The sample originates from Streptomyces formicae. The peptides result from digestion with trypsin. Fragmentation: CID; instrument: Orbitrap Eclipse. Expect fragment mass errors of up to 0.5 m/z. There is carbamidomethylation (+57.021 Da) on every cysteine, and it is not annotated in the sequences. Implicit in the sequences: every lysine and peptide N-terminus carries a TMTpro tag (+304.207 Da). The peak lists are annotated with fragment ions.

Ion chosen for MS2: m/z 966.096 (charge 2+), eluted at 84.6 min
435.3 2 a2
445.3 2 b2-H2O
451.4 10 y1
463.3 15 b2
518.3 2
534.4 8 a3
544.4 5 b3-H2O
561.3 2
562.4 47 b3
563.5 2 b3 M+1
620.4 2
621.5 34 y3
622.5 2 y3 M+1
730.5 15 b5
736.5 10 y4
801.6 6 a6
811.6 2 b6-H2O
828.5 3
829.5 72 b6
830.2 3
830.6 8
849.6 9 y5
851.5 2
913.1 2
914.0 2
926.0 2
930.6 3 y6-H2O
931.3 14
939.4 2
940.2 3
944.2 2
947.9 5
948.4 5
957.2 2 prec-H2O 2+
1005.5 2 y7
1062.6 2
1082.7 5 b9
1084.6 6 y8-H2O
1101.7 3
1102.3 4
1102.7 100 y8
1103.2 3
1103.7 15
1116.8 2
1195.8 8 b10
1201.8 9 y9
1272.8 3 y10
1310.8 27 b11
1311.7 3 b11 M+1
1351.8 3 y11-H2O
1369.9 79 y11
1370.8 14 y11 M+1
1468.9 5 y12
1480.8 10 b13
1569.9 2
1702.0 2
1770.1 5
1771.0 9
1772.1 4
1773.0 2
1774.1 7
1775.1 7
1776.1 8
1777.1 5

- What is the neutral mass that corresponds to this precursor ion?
  1930.177 Da; that is (m/z − 1.00728) times 2.

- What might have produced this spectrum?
  GTVPAVPGVIDGLK 0.99

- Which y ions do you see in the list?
  y1, y3, y4, y5, y7, y8, y9, y10, y11 and y12.

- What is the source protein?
  Deacetylase (Secreted protein) (KY5_6402c, A0A291QHY7), residues 236 to 249.

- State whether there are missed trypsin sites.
  Missed cleavages: none.